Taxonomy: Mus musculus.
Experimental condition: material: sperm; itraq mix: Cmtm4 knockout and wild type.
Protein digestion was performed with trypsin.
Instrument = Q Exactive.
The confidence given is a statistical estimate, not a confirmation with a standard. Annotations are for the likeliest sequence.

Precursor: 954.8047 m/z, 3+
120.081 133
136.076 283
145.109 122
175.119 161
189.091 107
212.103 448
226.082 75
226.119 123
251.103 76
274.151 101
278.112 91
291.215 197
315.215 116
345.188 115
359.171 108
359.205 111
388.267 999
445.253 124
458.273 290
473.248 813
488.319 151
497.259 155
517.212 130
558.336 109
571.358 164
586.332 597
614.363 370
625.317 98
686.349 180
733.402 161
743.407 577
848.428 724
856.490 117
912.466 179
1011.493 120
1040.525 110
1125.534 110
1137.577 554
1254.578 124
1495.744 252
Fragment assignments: {"y1 +R": 175.119, "y5": 497.259, "y6 +Q": 625.317, "y9 +STV": 912.466, "y10 +Q": 1040.525, "y11 +P": 1137.577, "y14 +PNF": 1495.744, "b1 +[+144.1021]-E": 274.151, "b2 +A": 345.188, "b3 +Q": 473.248, "b4 +I": 586.332, "b5 +F": 733.402, "b6 +D": 848.428, "b7 +Y": 1011.493, "b8 +N": 1125.534, "b9 +E": 1254.578, "a3": 445.253, "a4": 558.336, "internal-PN": 212.103, "internal-PQ": 226.119, "internal-YN": 278.112, "internal-PNF": 359.171, "imm. F": 120.081, "imm. Y": 136.076, "intact tag": 145.109}
Assignment: [+144.1021]-EAQIFDYNEIPNFPQSTVQGHAGR (very high)
Modified residues: an iTRAQ 4-plex tag on the N-terminus
Molecular formula: C124[13C]3H188N35[15N]O40
Mass error: +2.4 ppm
Share of listed intensity explained: 62%
Observed mass: 2861.392 Da
Residues whose order the peaks leave open: P11-F13, S16-V18, G20-G23